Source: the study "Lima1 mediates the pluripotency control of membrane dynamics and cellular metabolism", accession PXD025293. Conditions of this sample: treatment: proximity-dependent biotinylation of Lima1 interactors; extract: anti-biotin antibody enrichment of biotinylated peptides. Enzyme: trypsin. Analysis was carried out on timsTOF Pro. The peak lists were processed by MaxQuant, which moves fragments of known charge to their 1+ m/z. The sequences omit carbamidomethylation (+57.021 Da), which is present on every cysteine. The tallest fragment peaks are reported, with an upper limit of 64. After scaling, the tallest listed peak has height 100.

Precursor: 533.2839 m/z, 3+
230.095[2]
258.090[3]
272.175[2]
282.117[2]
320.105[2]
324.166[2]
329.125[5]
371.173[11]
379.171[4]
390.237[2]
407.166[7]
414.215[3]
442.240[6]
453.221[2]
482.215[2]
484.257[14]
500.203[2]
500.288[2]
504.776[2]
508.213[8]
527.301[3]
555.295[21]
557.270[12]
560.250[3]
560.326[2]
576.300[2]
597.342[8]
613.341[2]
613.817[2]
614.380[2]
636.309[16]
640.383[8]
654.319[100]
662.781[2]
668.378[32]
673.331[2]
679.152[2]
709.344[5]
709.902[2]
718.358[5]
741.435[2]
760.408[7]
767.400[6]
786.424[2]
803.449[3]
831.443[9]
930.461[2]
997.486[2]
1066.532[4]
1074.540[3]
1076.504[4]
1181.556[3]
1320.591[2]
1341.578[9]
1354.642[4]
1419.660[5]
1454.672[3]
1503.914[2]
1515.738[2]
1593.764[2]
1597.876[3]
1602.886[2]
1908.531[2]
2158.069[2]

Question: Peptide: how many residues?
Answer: It contains 14 residues.

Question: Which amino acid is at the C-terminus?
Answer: Lysine, written K.

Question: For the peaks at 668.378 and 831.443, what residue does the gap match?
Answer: The spacing comes out at 163.065. That corresponds to tyrosine (Y), residue mass 163.063.

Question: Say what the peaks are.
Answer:
m/z 442.240: y4
m/z 557.270: y5 +D
m/z 654.319: y6 +P
m/z 767.400: y7 +I
m/z 930.461: y8 +Y
m/z 329.125: b3 +APC
m/z 555.295: b5 +IL
m/z 668.378: b6 +I
m/z 831.443: b7 +Y
m/z 636.309: y6-H2O
m/z 527.301: a5
m/z 640.383: a6
m/z 803.449: a7
m/z 230.095: internal PC-CO
m/z 258.090: internal PC
m/z 371.173: internal PCI
m/z 390.237: internal LIY
m/z 407.166: internal PDGH
m/z 484.257: internal PCIL
m/z 500.288: internal CILI
m/z 508.213: internal PDGHT
m/z 597.342: internal PCILI
m/z 760.408: internal PCILIY

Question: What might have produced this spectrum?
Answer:
1. APCILIYIPDGHTK (confident, 99%)

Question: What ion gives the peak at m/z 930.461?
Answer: At m/z 930.461: y8, corresponding to the last 8 residues (YIPDGHTK), charge 1+.

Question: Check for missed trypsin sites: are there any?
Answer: None were missed.